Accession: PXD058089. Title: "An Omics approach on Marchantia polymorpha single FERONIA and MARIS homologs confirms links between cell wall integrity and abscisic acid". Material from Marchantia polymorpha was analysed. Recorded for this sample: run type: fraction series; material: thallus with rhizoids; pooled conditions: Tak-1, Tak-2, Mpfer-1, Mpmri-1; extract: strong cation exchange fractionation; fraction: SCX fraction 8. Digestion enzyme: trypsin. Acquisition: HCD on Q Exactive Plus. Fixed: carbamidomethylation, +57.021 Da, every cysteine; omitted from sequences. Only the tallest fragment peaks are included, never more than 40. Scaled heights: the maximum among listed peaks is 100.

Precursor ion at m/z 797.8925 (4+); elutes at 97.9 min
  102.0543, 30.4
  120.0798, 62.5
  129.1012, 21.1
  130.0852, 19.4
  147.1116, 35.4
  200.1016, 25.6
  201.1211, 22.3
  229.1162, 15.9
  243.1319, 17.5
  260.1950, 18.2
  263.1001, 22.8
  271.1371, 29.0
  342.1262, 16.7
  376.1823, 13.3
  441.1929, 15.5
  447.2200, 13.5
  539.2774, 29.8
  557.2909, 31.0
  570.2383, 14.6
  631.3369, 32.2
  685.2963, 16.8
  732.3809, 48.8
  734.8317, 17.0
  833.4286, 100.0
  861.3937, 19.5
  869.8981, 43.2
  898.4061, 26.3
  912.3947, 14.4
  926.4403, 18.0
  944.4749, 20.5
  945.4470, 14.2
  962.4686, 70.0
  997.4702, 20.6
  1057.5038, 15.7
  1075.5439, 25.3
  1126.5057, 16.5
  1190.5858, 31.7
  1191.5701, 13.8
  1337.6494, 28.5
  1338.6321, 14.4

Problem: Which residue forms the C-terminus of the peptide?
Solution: K, lysine.

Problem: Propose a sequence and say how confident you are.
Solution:
1. EKGLEPDEVEENVAQALFDLETTNQELK | 0.99

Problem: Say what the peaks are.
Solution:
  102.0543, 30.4 a1
  120.0798, 62.5 imm. F
  129.1012, 21.1 y1-H2O
  130.0852, 19.4 y1-NH3
  147.1116, 35.4 y1
  200.1016, 25.6 int(AQ)
  201.1211, 22.3 int(EV-CO)
  229.1162, 15.9 int(EV)
  243.1319, 17.5 int(LE)
  260.1950, 18.2 y2
  263.1001, 22.8 int(FD)
  271.1371, 29.0 int(AQA)
  342.1262, 16.7 int(EPD)
  376.1823, 13.3 b7-H2O^2+
  441.1929, 15.5 b8-NH3^2+
  447.2200, 13.5 int(ALFD)
  539.2774, 29.8 b5-H2O
  557.2909, 31.0 b5
  570.2383, 14.6 int(PDEVE)
  631.3369, 32.2 y5
  685.2963, 16.8 b12^2+
  732.3809, 48.8 y6
  734.8317, 17.0 b13^2+
  833.4286, 100.0 y7
  861.3937, 19.5 b16-NH3^2+
  869.8981, 43.2 b16^2+
  898.4061, 26.3 b8
  912.3947, 14.4 ?
  926.4403, 18.0 b17^2+
  944.4749, 20.5 y8-H2O
  945.4470, 14.2 y8-NH3
  962.4686, 70.0 y8
  997.4702, 20.6 b9
  1057.5038, 15.7 b19^2+
  1075.5439, 25.3 y9
  1126.5057, 16.5 b10
  1190.5858, 31.7 y10
  1191.5701, 13.8 ?
  1337.6494, 28.5 y11
  1338.6321, 14.4 ?

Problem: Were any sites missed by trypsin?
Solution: It contains 1, located after K2.

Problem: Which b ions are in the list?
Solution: b5, b8, b9, b10, b12, b13, b16, b17 and b19.

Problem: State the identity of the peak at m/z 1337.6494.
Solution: The signal at m/z 1337.6494 is annotated y11: the last 11 residues (FDLETTNQELK), charge 1+.

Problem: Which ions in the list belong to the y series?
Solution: y1, y2, y5, y6, y7, y8, y9, y10 and y11.